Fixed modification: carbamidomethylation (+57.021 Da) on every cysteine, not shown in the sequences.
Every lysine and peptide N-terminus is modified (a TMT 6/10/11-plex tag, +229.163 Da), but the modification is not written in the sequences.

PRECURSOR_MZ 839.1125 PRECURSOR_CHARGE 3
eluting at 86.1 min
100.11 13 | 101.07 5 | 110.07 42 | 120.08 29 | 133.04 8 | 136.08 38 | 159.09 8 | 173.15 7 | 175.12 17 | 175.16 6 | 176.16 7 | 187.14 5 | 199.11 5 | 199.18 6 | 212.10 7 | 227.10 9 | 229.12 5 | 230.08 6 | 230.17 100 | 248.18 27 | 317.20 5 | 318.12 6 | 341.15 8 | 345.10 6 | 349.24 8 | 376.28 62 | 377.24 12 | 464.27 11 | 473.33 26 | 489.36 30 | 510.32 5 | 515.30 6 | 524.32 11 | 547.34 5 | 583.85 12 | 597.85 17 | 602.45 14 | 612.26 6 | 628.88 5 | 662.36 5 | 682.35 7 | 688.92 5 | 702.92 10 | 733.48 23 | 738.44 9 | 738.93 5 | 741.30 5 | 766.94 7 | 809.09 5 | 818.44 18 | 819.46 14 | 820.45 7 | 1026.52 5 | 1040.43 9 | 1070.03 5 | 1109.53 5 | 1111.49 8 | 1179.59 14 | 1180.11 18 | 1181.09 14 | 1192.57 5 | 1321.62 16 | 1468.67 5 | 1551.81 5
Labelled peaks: 175.12 -> y1 +R, 612.26 -> y4 +NYC, 741.30 -> y5 +E, 1111.49 -> y9, 1321.62 -> y11 +PL, 1468.67 -> y12 +F, 1026.52 -> y15^2 +PEK, 1070.03 -> y16^2 +S, 377.24 -> b1 +F, 464.27 -> b2 +S, 524.32 -> b5^2 +PEK, 597.85 -> b6^2 +F, 702.92 -> b8^2 +PL, 738.44 -> b9^2 +A, 766.94 -> b10^2 +G, 318.12 -> y2-17, 349.24 -> a1, 120.08 -> immonium F, 133.04 -> immonium C(cam), 136.08 -> immonium Y, 230.17 -> intact tag
Proposed sequence: FSPEKFPLAGLEENYCR - 90%
Mods: only the fixed ones
Chemical formula: C109[13C]8H177N25[15N]2O32S
Precursor error: +6.9 ppm
Source protein: Plasminogen (PLG, P06868)
Position in protein: 144-160
Organism: Bos taurus
Precursor neutral mass: 2514.316 Da

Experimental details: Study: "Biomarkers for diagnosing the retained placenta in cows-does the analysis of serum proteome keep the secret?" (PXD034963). The sample under study is from Bos taurus. Sample details: material: serum; time: 12-24 h after calving; mixed groups: retained placenta and physiologic puerperium samples plus pooled internal standard. Proteins were cut into peptides with trypsin. Recorded on Q Exactive.